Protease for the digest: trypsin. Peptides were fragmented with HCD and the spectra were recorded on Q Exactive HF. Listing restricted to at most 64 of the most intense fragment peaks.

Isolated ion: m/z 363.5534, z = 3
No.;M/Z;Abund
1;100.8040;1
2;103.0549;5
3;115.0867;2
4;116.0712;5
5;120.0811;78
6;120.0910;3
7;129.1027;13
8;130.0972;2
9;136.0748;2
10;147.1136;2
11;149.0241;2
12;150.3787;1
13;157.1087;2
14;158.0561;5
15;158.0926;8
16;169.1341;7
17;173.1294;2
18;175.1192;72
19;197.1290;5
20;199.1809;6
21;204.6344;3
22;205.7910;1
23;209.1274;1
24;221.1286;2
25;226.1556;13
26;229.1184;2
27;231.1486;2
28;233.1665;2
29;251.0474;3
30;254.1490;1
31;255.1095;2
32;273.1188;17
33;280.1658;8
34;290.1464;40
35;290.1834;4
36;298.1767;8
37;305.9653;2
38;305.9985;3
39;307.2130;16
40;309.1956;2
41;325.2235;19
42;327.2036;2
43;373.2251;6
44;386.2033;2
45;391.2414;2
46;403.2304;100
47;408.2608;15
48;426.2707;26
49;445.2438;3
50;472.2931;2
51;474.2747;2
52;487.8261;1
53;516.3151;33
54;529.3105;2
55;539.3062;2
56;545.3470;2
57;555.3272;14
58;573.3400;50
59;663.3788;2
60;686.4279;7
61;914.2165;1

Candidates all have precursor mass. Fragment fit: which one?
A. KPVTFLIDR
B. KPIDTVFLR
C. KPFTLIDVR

The answer is A. Compare the matched b and y ions: 10 for A, 2 for B and 4 for C.

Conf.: confident, 99%
Annotation: 120.0811 -> immonium F | 157.1087 -> y1-H2O | 158.0926 -> y1-NH3 | 169.1341 -> internal-PV-CO | 175.1192 -> y1 | 197.1290 -> internal-PV | 204.6344 -> b4-H2O++ | 209.1274 -> b2-NH3 | 226.1556 -> b2 | 229.1184 -> internal-ID | 273.1188 -> y2-NH3 | 280.1658 -> internal-PVT-H2O | 290.1464 -> y2 | 298.1767 -> internal-PVT | 307.2130 -> b3-H2O | 325.2235 -> b3 | 386.2033 -> y3-NH3 | 403.2304 -> y3 | 408.2608 -> b4-H2O | 426.2707 -> b4 | 445.2438 -> internal-PVTF | 516.3151 -> y4 | 545.3470 -> a5 | 555.3272 -> b5-H2O | 573.3400 -> b5 | 663.3788 -> y5 | 686.4279 -> b6